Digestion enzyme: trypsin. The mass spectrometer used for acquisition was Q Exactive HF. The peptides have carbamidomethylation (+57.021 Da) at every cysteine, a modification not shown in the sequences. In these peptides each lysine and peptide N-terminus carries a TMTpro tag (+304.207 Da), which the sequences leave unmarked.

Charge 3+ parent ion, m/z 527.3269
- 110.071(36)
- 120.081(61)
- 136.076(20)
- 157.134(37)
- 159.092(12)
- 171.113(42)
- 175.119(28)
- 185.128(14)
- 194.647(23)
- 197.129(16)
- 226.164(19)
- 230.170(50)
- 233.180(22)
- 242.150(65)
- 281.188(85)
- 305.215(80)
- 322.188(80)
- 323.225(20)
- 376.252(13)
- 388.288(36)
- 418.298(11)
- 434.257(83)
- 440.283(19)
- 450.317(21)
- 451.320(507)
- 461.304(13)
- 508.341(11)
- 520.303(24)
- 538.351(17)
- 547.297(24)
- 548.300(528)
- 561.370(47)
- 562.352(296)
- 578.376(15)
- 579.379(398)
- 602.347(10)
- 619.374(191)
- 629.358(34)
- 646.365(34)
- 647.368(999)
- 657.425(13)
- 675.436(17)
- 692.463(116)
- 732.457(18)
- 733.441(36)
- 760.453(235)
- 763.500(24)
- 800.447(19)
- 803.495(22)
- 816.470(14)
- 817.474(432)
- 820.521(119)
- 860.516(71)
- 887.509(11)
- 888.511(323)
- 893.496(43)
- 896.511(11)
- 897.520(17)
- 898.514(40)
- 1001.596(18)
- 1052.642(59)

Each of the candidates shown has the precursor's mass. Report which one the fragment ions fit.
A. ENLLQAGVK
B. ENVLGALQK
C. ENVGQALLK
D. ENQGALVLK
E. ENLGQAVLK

Best fit: B
b and y ions that find a matching peak: 4 for A, 13 for B, 5 for C, 4 for D and 4 for E.

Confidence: almost certain, 99%
Fragment ions: 451.320 [y1], 226.164 [y1²⁺], 579.379 [y2], 692.463 [y3], 763.500 [y4], 820.521 [y5], 434.257 [b1], 548.300 [b2], 647.368 [b3], 760.453 [b4], 817.474 [b5], 888.511 [b6], 1001.596 [b7], 561.370 [y2-H2O], 562.352 [y2-NH3], 675.436 [y3-NH3], 803.495 [y5-NH3], 629.358 [b3-H2O], 800.447 [b5-NH3], 520.303 [a2], 619.374 [a3], 732.457 [a4], 860.516 [a6], 157.134 [int. AL-CO], 171.113 [int. LG], 185.128 [int. AL], 242.150 [int. LQ], 305.215 [tag ion]